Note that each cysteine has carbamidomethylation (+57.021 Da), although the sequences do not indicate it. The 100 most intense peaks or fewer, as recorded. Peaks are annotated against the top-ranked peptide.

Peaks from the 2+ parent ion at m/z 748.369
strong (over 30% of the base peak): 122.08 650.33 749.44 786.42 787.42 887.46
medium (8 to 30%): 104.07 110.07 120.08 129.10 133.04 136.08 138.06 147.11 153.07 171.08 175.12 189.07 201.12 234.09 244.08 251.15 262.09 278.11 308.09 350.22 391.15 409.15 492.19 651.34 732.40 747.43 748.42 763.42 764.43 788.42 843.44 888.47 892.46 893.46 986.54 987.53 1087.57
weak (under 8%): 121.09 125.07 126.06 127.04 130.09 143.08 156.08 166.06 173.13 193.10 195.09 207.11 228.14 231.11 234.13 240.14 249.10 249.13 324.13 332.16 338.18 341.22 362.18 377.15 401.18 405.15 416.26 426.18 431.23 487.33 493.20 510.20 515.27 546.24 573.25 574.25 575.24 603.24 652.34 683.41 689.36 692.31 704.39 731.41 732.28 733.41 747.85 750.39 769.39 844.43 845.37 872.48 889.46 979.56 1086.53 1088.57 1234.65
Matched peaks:
* 175.12 = y1
* 416.26 = y3
* 689.36 = y6
* 786.42 = y7
* 887.46 = y8
* 986.54 = y9
* 1087.57 = y10
* 1234.65 = y11
* 262.09 = b2
* 409.15 = b3
* 510.20 = b4
* 769.39 = y7-17
* 244.08 = b2-18
* 391.15 = b3-18
* 492.19 = b4-18
* 692.31 = b6-18
* 133.04 = a1
* 234.09 = a2
* 120.08 = Imm-F
* 121.09 = Imm-F iso1
* 493.20 = b4-18 iso1
* 787.42 = y7 iso1
* 788.42 = y7 iso2
* 888.47 = y8 iso1
* 889.46 = y8 iso2
* 987.53 = y9 iso1
* 1088.57 = y10 iso1
Possible identities:
  CTFTVTPGSEQIR, secure, 99%
Formula: C63H102N18O22S
Neutral mass: 1494.723 Da

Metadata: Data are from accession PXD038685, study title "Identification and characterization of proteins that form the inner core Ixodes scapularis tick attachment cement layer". Species listed for the study: Ixodes scapularis and Oryctolagus cuniculus. The study identifies proteins forming the inner core layer of Ixodes scapularis attachment cement, aiming to find targets whose disruption would prevent tick feeding. Cement was isolated by laser-capture microdissection from cryosections of rabbit skin biopsies at sites where adult female ticks had been attached for 6 h or 24 h, and proteins were identified by LC-MS/MS, with unfed tick mouthparts used for comparison. Laser-captured cement from skin cryosections extracted in urea buffer, reduced (TCEP), alkylated (iodoacetamide), trypsin-digested in solution; nanoflow reversed-phase C18 LC-MS/MS on Easy NanoLC II with Q Exactive, searched against tick and rabbit proteins. Conditions of this sample: extract: urea protein extract, trypsin digest. Digestion enzyme: trypsin. MS instrument: Q Exactive HF.